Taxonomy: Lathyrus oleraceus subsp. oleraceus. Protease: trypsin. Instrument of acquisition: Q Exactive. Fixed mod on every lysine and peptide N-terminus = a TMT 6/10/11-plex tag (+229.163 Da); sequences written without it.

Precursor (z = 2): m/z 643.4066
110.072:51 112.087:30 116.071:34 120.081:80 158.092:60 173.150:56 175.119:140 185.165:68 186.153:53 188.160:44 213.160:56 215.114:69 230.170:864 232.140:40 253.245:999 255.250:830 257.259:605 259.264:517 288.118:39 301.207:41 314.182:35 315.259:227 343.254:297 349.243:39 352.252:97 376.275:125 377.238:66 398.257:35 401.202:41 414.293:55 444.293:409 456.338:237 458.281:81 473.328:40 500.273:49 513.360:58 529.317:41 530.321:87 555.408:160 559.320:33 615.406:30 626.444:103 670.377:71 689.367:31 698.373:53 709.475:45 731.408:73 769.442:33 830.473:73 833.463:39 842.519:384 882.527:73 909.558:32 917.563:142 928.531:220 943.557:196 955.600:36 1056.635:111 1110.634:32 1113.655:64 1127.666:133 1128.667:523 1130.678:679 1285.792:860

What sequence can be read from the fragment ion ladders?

Converting the precursor at m/z 643.4066 (2+) to neutral mass gives 1284.799 Da.

From a start of water plus a proton (19.018), the y ions read from the C-terminal end:
y1 175.119: +156.101 = R
y2 232.140: +57.021 = G
y4 444.293: +212.153 = a gap that fits L/I + V (order open)
y5 559.320: +115.027 = D
y7 731.408: +172.088 = a gap that fits A + T (order open)
y8 830.473: +99.065 = V
y9 943.557: +113.084 = L/I
Remainder from the last y ion to MH+: 342.25 = L/I with the terminal +229.16

The b ions, taken from the N-terminus, build up from a proton (1.007):
b1 343.254: +342.247 = L/I with the terminal +229.16
b2 456.338: +113.084 = L/I
b3 555.408: +99.070 = V
b4 626.444: +71.036 = A
b6 842.519: +216.075 = a gap that fits C + L/I, or D + T, or E + S (order open)
b7 955.600: +113.081 = L/I
Whole peptide (MH+, less water) minus the last b ion: 312.20 = perhaps R + R

Joining the ladders at b 626.444 and y 559.320: 101.05 = T
Joining the ladders at b 955.600 and y 232.140: 99.07 = V

Answer: the peptide is ILVATDLVGR, with calculated mass 1284.797 Da. Caveat: nothing in these steps tells L from I.

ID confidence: 0.99
Peaks accounted for:
* 112.09 = imm. R-17
* 158.09 = y1-17
* 175.12 = y1
* 215.11 = y2-17
* 230.17 = whole tag
* 232.14 = y2
* 288.12 = ATD internal
* 314.18 = y3-17
* 315.26 = a1
* 343.25 = b1
* 401.20 = ATDL internal
* 444.29 = y4
* 456.34 = b2
* 555.41 = b3
* 559.32 = y5
* 626.44 = b4
* 709.48 = b5-18
* 731.41 = y7
* 830.47 = y8
* 842.52 = b6
* 943.56 = y9
* 955.60 = b7